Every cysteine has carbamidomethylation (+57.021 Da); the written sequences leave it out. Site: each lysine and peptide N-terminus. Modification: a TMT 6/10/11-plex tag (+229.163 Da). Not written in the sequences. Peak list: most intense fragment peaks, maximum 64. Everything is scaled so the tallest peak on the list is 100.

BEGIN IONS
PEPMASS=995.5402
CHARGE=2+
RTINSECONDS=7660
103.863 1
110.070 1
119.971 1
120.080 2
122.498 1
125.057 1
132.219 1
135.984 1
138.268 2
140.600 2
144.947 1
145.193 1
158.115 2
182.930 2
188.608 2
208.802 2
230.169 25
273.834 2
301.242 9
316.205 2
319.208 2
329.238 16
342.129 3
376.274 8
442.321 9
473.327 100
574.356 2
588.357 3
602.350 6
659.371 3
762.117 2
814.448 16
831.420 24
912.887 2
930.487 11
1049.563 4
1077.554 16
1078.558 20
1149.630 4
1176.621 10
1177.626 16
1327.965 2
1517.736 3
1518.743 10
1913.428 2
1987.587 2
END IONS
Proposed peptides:
1. VLCGGDVFVPEDPK 99%
Modified residues: only the fixed ones
Theoretical neutral mass: 1989.0647 Da
Precursor error: +0.6 ppm
Cleavages seen: 11 of 13
Protein match: Aldehyde dehydrogenase domain-containing protein (ALDH9A1, A0ABI7W1L9)
Neutral mass: 1989.066 Da
Assignments: y1 376.274, y2 473.327, y3 588.357, y5 814.448, b1 329.238, b2 442.321, b3 602.350, b4 659.371, b6 831.420, b7 930.487, b8 1077.554, b9 1176.621, b12 1517.736, a1 301.242, a3 574.356, a8 1049.563, PED internal 342.129, imm(F) 120.080, cleaved tag 230.169, b8 13C 1078.558

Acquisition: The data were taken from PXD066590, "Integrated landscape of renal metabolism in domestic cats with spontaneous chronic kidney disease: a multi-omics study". The sample originates from Felis catus. Sample details: material: kidney cortex. The proteins had been digested by trypsin. Measurements were performed with Orbitrap Fusion Lumos as the instrument.